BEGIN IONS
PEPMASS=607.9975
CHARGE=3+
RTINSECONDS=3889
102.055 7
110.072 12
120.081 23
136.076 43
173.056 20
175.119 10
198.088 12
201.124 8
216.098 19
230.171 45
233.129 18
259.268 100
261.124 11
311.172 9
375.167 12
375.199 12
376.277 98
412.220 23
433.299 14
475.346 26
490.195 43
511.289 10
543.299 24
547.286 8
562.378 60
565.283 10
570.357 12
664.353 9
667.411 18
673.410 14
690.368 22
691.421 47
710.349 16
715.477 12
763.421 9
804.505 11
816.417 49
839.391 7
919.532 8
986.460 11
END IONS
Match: NTITVPYNDLESVK(tmt) (0.99)
Theoretical neutral mass: 1820.9723 Da; Precursor mass error: -0.9 ppm; Intensity explained: 57%; Bond coverage: 7 of 13; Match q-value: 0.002; Protein: Glutamate-1-semialdehyde 2,1-aminomutase (hemL, P30949); Protein positions: 178-191; Taxon: Bacillus subtilis; Measured neutral mass: 1820.971 Da; Order taken from the database: N1-T2, I3-N8
Peaks accounted for: 102.055 E immonium, 136.076 Y immonium, 198.088 b2-H2O, 201.124 int. TV, 216.098 b2, 230.171 cleaved tag, 233.129 int. PY-CO, 261.124 int. PY, 311.172 b3-H2O, 375.167 int. PYN, 376.277 y1, 412.220 b4-H2O, 475.346 y2, 490.195 int. PYND, 511.289 b5-H2O, 562.378 y3, 673.410 y4-H2O, 691.421 y4, 804.505 y5, 919.532 y6

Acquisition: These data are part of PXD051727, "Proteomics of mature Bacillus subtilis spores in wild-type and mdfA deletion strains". The sample was prepared from Bacillus subtilis PY79. Conditions of this sample: strain: PY79; material: mature spores; extract: high pH reversed-phase peptide fraction; fraction: 2. The peptides result from digestion with trypsin. Mass spectrometer: Orbitrap Fusion.